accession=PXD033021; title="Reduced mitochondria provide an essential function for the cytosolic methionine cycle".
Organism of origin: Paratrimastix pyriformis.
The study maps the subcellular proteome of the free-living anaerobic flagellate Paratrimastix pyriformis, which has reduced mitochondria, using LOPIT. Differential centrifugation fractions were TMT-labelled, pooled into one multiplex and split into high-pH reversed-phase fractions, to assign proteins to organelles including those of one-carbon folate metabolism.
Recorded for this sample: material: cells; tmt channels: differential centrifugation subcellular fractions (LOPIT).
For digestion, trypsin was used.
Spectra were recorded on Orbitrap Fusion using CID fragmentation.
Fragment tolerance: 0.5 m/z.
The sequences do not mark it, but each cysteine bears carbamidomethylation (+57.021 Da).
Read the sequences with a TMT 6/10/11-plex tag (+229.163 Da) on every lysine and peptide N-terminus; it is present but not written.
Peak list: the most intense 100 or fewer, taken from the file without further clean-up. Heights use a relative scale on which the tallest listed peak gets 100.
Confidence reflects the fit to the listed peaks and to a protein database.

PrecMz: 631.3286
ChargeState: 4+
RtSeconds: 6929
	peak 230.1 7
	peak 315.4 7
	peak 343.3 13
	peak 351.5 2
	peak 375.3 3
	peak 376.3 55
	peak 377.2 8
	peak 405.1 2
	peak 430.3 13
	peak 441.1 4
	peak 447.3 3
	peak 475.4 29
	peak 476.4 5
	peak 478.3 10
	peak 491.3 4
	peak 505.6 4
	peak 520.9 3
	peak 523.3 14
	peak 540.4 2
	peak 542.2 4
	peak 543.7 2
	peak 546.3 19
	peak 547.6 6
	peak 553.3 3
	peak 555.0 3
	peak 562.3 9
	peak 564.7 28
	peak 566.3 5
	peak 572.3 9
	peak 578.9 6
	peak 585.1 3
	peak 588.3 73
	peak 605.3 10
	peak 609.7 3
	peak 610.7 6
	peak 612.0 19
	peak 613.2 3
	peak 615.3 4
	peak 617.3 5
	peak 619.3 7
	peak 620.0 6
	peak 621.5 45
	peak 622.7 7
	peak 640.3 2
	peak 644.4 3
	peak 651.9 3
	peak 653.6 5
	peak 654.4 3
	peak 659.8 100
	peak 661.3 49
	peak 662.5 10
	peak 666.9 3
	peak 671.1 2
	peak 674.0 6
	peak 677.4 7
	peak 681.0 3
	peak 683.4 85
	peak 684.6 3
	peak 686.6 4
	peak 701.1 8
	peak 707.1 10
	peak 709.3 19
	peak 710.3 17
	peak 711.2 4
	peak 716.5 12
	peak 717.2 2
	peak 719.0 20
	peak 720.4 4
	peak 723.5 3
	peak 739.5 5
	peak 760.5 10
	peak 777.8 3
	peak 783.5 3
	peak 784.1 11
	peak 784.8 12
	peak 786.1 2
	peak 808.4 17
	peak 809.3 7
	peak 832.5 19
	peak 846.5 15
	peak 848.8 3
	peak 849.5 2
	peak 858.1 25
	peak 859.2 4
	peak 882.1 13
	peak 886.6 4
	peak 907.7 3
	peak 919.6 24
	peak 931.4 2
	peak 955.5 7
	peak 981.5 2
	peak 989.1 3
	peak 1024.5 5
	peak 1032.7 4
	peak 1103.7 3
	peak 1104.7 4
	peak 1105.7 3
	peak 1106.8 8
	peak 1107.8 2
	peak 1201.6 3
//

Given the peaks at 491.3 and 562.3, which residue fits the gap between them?
Gap: 71.0 | Match: alanine (A) | Residue mass: 71.0

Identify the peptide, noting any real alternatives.
NFAFVFMDTHDHAVDAVK [99%]

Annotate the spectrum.
- 376.3: y1
- 475.4: y2
- 546.3: y3
- 661.3: y4
- 760.5: y5
- 610.7: y9(2+)
- 719.0: y11(2+)
- 784.8: y12(2+)
- 523.3: y12(3+)
- 858.1: y13(2+)
- 572.3: y13(3+)
- 605.3: y14(3+)
- 491.3: b2
- 562.3: b3
- 709.3: b4
- 808.4: b5
- 955.5: b6
- 478.3: b6(2+)
- 1201.6: b8
- 720.4: b10(2+)
- 777.8: b11(2+)
- 846.5: b12(2+)
- 564.7: b12(3+)
- 882.1: b13(2+)
- 588.3: b13(3+)
- 931.4: b14(2+)
- 621.5: b14(3+)
- 659.8: b15(3+)
- 1024.5: b16(2+)
- 683.4: b16(3+)
- 716.5: b17(3+)
- 377.2: y1+i
- 476.4: y2+i
- 809.3: b5+i

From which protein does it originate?
RNA recognition motif domain (PAPYR_1198, A0ABQ8UXD5), residues 42 to 59.

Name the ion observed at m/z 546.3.
The signal at m/z 546.3 is annotated y3: the last 3 residues (AVK), charge 1+.

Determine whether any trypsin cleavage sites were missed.
There are none.